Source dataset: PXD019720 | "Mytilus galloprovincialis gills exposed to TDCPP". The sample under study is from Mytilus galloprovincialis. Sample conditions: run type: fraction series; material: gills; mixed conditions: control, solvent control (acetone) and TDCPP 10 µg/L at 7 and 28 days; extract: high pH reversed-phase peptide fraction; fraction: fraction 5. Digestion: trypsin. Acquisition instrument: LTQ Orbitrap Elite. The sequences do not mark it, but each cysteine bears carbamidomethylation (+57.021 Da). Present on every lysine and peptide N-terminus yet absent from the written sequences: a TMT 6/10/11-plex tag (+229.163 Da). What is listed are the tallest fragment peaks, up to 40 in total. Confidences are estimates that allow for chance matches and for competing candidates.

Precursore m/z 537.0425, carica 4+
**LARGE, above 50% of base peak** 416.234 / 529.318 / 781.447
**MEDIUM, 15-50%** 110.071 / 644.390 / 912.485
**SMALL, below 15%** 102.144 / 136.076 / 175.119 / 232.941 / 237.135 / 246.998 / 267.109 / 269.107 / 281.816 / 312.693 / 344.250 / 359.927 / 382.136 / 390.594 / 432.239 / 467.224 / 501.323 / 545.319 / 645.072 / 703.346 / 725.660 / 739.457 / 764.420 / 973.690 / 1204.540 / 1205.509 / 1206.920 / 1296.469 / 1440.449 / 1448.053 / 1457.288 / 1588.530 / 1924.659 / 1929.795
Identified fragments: 175.12 (y(1) +R); 432.24 (y(3) +WA); 545.32 (y(4) +I); 644.39 (y(5) +V); 781.45 (y(6) +H); 912.49 (y(7) +M); 416.23 (b(2) +AD); 529.32 (b(3) +L); 739.46 (b(5) +PI); 764.42 (y(6)-NH3); 501.32 (a(3)); 237.14 (internal HV); 267.11 (internal EH); 269.11 (internal HM); 382.14 (internal DEH); 110.07 (H immonium)
Likeliest peptide: ADLPILDEHMHVIWAR, almost certain, 99%
PTMs: only the fixed ones | Elemental formula: C95[13C]4H154N25[15N]O25S | Calculated mass: 2144.1404 Da | Mass error: +0.2 ppm | Share of listed intensity explained: 74% | Cleavages seen: 9 of 15 | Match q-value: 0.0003 | Measured neutral mass: 2144.141 Da | Residues whose order the peaks leave open: A1-D2, P4-I5, L6-H9, W14-A15